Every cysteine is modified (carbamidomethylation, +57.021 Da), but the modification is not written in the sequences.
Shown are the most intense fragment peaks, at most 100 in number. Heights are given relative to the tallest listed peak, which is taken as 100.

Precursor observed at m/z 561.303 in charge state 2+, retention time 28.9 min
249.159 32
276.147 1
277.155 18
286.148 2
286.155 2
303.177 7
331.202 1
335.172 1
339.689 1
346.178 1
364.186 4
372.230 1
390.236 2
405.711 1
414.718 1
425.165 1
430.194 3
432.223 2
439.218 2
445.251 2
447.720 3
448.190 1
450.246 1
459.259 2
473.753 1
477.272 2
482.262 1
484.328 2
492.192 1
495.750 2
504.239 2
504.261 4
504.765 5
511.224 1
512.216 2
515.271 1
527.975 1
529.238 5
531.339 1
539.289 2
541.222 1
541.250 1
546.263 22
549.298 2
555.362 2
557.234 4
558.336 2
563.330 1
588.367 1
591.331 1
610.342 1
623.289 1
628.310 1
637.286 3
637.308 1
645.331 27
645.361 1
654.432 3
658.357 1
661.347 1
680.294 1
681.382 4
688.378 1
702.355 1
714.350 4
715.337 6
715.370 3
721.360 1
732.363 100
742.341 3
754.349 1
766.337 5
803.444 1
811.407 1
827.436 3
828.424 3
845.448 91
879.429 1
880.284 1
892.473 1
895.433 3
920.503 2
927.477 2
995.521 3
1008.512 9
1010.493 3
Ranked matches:
1. LYLSVNEQR [99%]
Theoretical neutral mass: 1120.5877 Da
Matched intensity: 76%
Neutral mass: 1120.591 Da
Order not fixed by the main ion series: Q8-R9
Assigned peaks:
| m/z | ion |
|---|---|
| 303.177 | y2 |
| 432.223 | y3 |
| 546.263 | y4 |
| 645.331 | y5 |
| 732.363 | y6 |
| 845.448 | y7 |
| 1008.512 | y8 |
| 277.155 | b2 |
| 390.236 | b3 |
| 477.272 | b4 |
| 286.148 | y2-NH3 |
| 529.238 | y4-NH3 |
| 628.310 | y5-NH3 |
| 714.350 | y6-H2O |
| 715.337 | y6-NH3 |
| 827.436 | y7-H2O |
| 828.424 | y7-NH3 |
| 414.718 | y7-NH3++ |
| 495.750 | y8-H2O++ |
| 372.230 | b3-H2O |
| 459.259 | b4-H2O |
| 249.159 | a2 |
| 346.178 | int. YLS-H2O |
| 364.186 | int. YLS |
| 430.194 | int. SVNE |
Another precursor seems to contribute: TPATHAAALGHVAPLVR (3+), giving y4 484.328, y5 555.362, y6 654.432, b8 721.360

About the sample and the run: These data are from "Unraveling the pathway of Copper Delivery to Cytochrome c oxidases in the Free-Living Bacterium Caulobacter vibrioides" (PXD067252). Taxon: Caulobacter vibrioides NA1000. Experimental condition: strain: NA1000; material: whole cells. The proteins underwent trypsin digestion. The mass spectrometer was timsTOF Pro.